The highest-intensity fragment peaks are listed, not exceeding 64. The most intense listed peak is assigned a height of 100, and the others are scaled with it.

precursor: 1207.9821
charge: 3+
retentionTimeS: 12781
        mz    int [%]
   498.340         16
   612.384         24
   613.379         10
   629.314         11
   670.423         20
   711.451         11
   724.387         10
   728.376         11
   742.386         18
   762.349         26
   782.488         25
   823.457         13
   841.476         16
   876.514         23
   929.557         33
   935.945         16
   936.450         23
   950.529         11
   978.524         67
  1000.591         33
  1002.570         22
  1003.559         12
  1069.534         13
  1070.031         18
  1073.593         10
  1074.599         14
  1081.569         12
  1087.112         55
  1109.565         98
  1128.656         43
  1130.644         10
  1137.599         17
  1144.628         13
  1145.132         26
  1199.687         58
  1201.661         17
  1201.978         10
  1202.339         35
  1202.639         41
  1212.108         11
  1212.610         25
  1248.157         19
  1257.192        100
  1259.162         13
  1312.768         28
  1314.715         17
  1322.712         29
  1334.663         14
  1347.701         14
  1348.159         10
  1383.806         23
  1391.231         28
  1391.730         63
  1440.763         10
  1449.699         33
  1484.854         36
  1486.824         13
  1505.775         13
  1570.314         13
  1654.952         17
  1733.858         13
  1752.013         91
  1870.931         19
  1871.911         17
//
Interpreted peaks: 498.340 = y4 | 612.384 = y5 | 711.451 = y6 | 724.387 = b7-H2O | 742.386 = b7 | 782.488 = y7 | 823.457 = b8-H2O | 841.476 = b8 | 876.514 = y17^2 | 929.557 = y8 | 935.945 = b17^2 | 936.450 = b17^2 M+1 | 950.529 = a9 | 978.524 = b9 | 1000.591 = y9 | 1069.534 = b20^2 | 1070.031 = b20^2 M+1 | 1081.569 = a10 | 1087.112 = y21^2 | 1109.565 = b10 | 1128.656 = y10 | 1144.628 = y22^2 | 1145.132 = y22^2 M+1 | 1199.687 = y11 | 1201.978 = precursor-H2O^3 | 1212.108 = b23^2 | 1212.610 = b23^2 M+1 | 1257.192 = y24^2 | 1312.768 = y12 | 1322.712 = y25^2 | 1334.663 = b12 | 1383.806 = y13 | 1391.231 = y26^2 | 1391.730 = y26^2 M+1 | 1440.763 = y27^2 | 1449.699 = b13 | 1484.854 = y14 | 1505.775 = b29^2 | 1654.952 = y16 | 1733.858 = b16 | 1752.013 = y17 | 1870.931 = b17
Peptide call: VIGTLEEVHMPQN[Deamidated]GINHPGITALAQAFAVNPLLR
Estimated confidence: confident
Formula: C162H261N45O47S
Theoretical neutral mass: 3620.9137 Da
Mass error: +3.0 ppm
Share of listed intensity explained: 77%
Protein's organism: Homo sapiens
Measured neutral mass: 3620.924 Da
Order taken from the database: V1-E7, P11-Q12, G14-N16, G19-I20, P31-R34

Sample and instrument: organism=Homo sapiens. The sample: strain: LoVo. The sample was digested using trypsin. The fragmentation method was HCD.